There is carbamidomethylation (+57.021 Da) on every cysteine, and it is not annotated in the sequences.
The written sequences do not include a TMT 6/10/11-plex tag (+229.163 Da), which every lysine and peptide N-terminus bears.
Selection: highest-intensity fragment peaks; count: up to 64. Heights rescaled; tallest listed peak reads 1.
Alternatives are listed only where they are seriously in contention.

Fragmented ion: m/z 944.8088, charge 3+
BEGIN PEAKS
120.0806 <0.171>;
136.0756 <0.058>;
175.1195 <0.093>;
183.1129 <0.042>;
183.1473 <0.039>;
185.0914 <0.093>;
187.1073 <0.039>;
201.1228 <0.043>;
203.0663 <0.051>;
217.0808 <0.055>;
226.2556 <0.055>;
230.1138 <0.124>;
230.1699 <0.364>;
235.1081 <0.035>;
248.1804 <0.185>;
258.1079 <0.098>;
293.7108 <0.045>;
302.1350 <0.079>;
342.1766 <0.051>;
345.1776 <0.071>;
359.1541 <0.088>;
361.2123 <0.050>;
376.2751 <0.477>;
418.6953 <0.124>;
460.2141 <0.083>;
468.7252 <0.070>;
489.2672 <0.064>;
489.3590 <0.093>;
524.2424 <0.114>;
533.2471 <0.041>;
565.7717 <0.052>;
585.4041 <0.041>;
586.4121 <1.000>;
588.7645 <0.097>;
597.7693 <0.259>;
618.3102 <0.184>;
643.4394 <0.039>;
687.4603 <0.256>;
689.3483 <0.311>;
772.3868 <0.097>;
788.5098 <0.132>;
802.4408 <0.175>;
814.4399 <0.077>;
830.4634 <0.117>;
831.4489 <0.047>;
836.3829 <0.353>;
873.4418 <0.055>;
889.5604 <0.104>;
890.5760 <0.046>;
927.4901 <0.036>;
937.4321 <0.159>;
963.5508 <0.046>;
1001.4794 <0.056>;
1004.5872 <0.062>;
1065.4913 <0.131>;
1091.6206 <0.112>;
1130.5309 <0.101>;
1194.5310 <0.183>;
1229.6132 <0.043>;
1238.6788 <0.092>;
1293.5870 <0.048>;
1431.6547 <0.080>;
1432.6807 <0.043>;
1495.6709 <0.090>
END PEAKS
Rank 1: MQEAM(+15.99)TQEVSDVFSDTTTPIK - 99%
PTMs: oxidation on M5
Molecular formula: C115[13C]8H200N26[15N]2O43S2
Precursor mass error: +2.5 ppm
Bond coverage: 19 of 20
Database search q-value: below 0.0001
Protein's organism: Homo sapiens
Precursor neutral mass: 2831.405 Da
Residues whose order the peaks leave open: S10-D11
Peak assignments: {"imm(F)": 120.0806, "internal-VS": 187.1073, "internal-SD": 203.0663, "internal-DT": 217.0808, "internal-TQ": 230.1138, "tag ion": 230.1699, "internal-FS": 235.1081, "internal-QE": 258.1079, "y3^2": 293.7108, "internal-VSD": 302.1350, "internal-TQE": 359.1541, "b1": 361.2123, "y1": 376.2751, "b2": 489.2672, "y2": 489.3590, "y3": 586.4121, "b3": 618.3102, "y4": 687.4603, "b4": 689.3483, "b5-CH4SO": 772.3868, "y5": 788.5098, "b5": 836.3829, "y6": 889.5604, "b6": 937.4321, "y7": 1004.5872, "b7": 1065.4913, "y8": 1091.6206, "b8-CH4SO": 1130.5309, "b8": 1194.5310, "y9": 1238.6788, "b9": 1293.5870, "b11-CH4SO": 1431.6547, "b11": 1495.6709}

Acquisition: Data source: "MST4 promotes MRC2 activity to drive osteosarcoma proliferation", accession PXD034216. The sample under study is from Homo sapiens. Recorded for this sample: strain: SaOS-2; material: osteosarcoma cells; tmt mix: MST4 overexpression and empty vector control, three replicates each. Digestion enzyme: trypsin. Precursors were fragmented using HCD; instrument: Orbitrap Fusion.